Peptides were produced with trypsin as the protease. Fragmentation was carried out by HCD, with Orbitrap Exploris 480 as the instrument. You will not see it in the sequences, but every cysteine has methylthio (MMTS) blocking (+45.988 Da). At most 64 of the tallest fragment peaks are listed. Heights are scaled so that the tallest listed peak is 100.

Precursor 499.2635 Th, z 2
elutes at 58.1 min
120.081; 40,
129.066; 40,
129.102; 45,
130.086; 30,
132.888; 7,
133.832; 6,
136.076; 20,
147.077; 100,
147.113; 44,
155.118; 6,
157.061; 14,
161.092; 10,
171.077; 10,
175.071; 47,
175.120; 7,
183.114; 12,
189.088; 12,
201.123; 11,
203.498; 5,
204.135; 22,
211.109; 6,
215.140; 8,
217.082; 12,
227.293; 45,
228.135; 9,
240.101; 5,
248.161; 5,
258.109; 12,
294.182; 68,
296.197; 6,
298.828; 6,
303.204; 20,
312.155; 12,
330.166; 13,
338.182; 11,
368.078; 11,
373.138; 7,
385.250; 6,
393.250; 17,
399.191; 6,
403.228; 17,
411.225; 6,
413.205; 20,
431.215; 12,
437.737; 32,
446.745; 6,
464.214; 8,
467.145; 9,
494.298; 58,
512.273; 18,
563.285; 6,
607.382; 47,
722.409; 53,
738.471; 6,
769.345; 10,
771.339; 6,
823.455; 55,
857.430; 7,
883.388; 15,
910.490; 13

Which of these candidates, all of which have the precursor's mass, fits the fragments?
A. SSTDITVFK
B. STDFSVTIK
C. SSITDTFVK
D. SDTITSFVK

SSTDITVFK, listed as A. Ion types: b and y; matched: 9 for A, 3 for B, 6 for C and 3 for D.

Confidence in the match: high
Identified fragments: 120.081 imm(F), 129.102 y1-H2O, 130.086 y1-NH3, 147.077 a2, 147.113 y1, 157.061 b2-H2O, 161.092 internal ST-CO, 171.077 internal ST-H2O, 175.071 b2, 183.114 internal TV-H2O, 189.088 internal ST, 201.123 internal TV, 215.140 internal IT, 217.082 internal TD, 258.109 b3-H2O, 294.182 y2, 312.155 internal TDI-H2O, 330.166 internal TDI, 373.138 b4-H2O, 393.250 y3, 403.228 y7-H2O 2+, 431.215 internal TDIT, 446.745 y8-H2O 2+, 494.298 y4, 607.382 y5, 722.409 y6, 823.455 y7, 910.490 y8